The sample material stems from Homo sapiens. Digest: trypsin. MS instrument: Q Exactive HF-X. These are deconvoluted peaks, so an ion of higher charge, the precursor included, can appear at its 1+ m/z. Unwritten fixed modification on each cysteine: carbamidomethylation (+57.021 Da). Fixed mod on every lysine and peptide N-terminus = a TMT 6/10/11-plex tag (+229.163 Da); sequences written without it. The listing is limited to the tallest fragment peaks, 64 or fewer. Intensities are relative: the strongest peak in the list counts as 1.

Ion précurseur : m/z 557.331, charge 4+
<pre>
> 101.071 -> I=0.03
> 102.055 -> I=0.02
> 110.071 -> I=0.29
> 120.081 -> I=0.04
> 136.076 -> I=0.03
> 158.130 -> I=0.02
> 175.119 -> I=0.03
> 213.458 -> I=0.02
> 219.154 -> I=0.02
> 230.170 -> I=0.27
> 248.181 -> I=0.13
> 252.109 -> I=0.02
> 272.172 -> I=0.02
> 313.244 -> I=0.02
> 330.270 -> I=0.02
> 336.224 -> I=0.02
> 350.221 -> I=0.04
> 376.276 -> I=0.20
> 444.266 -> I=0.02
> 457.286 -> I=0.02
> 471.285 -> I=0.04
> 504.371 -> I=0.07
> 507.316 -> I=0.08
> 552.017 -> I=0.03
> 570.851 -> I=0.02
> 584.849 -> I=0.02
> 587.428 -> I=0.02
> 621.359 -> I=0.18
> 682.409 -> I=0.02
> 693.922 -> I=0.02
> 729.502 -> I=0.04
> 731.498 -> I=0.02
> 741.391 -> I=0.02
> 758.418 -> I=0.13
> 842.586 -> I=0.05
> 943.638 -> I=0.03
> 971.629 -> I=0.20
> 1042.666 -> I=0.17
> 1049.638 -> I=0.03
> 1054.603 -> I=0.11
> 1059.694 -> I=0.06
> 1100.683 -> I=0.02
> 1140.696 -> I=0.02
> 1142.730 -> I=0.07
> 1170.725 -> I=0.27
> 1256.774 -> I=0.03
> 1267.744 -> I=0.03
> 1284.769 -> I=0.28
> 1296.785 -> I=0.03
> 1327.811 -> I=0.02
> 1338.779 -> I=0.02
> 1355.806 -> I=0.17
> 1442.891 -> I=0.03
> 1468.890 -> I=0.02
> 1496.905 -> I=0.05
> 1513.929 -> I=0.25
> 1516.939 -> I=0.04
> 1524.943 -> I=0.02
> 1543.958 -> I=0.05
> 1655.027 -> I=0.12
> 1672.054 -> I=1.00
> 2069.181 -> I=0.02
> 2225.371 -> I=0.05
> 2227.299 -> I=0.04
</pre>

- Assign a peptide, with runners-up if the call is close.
  KAALEAQNALHNMK (almost certain, 99%)

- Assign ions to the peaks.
  376.28 [y1+ +K]; 507.32 [y2+ +M]; 621.36 [y3+ +N]; 758.42 [y4+ +H]; 587.43 [b1+ +K]; 729.50 [b3+ +AA]; 842.59 [b4+ +L]; 971.63 [b5+ +E]; 1042.67 [b6+ +A]; 1170.73 [b7+ +Q]; 1284.77 [b8+ +N]; 1355.81 [b9+ +A]; 1468.89 [b10+ +L]; 741.39 [y4-NH3+]; 1267.74 [b8-NH3+]; 1338.78 [b9-NH3+]; 943.64 [a5+]; 1142.73 [a7+]; 1256.77 [a8+]; 1327.81 [a9+]; 252.11 [int HN]; 101.07 [immonium Q]; 102.06 [immonium E]; 110.07 [immonium H]; 230.17 [intact tag]

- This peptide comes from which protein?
  CUGBP Elav-like family member 1 (CELF1, Q92879), residues 70 to 83.

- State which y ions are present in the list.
  y1, y2, y3 and y4.

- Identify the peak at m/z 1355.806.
  At m/z 1355.806 the ion is b9+, which denotes the first 9 residues (KAALEAQNA), charge 1+.

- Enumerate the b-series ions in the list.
  b1, b3, b4, b5, b6, b7, b8, b9 and b10.